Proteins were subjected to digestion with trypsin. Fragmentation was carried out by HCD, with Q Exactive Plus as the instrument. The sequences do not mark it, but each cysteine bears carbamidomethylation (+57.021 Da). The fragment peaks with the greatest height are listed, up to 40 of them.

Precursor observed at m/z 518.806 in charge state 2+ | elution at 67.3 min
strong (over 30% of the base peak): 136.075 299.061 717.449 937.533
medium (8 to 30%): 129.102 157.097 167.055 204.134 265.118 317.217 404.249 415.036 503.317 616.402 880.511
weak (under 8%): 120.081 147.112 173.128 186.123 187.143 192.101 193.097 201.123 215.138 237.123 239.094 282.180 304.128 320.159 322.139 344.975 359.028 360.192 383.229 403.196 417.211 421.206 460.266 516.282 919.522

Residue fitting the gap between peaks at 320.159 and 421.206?
The gap is 101.047, which matches threonine (T), residue mass 101.048.

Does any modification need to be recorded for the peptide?
No.

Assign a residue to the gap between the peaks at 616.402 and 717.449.
The residue matching the gap of 101.047 is threonine (T), residue mass 101.048.

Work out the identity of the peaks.
mz,ion
147.112,y1+
204.134,y2+
317.217,y3+
404.249,y4+
503.317,y5+
616.402,y6+
717.449,y7+
880.511,y8+
937.533,y9+
157.097,b2+
320.159,b3+
421.206,b4+
186.123,y2-H2O+
919.522,y9-H2O+
460.266,y9-H2O++
403.196,b4-H2O+
516.282,b5-H2O+
129.102,a2+
173.128,int SI-CO
187.143,int TI-CO
201.123,int SI
215.138,int TI
237.123,int YT-CO
265.118,int YT
304.128,int GYT-H2O
322.139,int GYT
136.075,immonium Y

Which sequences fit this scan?
1) VGYTIVSIGK (0.99)

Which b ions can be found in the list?
b2, b3 and b4.

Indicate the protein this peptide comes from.
F-ATPase gamma subunit (Mp_5g19870, A0AAF6BK76), residues 173 to 182 (not unique: other genes encoding it, 1).